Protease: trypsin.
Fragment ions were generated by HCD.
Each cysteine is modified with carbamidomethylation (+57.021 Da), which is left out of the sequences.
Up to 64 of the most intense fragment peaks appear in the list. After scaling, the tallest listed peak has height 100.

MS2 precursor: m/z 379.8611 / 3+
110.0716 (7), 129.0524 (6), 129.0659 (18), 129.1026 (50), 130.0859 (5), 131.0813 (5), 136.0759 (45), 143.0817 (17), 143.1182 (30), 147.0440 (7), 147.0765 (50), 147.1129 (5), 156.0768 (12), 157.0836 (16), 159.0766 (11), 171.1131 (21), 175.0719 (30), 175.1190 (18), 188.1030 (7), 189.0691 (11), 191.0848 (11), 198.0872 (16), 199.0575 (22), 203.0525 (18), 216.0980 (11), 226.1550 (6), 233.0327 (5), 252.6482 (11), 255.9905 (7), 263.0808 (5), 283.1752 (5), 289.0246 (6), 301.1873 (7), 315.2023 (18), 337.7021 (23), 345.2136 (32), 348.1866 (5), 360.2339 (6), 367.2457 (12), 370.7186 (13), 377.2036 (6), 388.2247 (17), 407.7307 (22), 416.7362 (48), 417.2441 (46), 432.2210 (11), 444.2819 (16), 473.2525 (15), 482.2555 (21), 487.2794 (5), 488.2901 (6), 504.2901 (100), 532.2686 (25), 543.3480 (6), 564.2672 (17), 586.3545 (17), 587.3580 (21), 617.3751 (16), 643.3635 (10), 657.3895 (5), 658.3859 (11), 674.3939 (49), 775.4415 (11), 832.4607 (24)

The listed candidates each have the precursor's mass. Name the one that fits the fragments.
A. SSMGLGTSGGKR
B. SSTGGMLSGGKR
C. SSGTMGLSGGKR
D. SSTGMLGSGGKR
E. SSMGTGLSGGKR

The answer is SSMGTGLSGGKR, option E. b and y ions with a match: 10 for A, 7 for B, 9 for C, 8 for D and 13 for E.

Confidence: 0.99
Peak assignments:
175.1190 → y1+
360.2339 → y3+
504.2901 → y5+
252.6482 → y5++
617.3751 → y6+
674.3939 → y7+
337.7021 → y7++
775.4415 → y8+
388.2247 → y8++
832.4607 → y9+
416.7362 → y9++
482.2555 → y10++
175.0719 → b2+
407.7307 → y9-H2O++
473.2525 → y10-H2O++
147.0765 → a2+
131.0813 → internal GT-CO
143.1182 → internal GL-CO
159.0766 → internal GT
171.1131 → internal GL
189.0691 → internal MG
198.0872 → internal GTG-H2O
216.0980 → internal GTG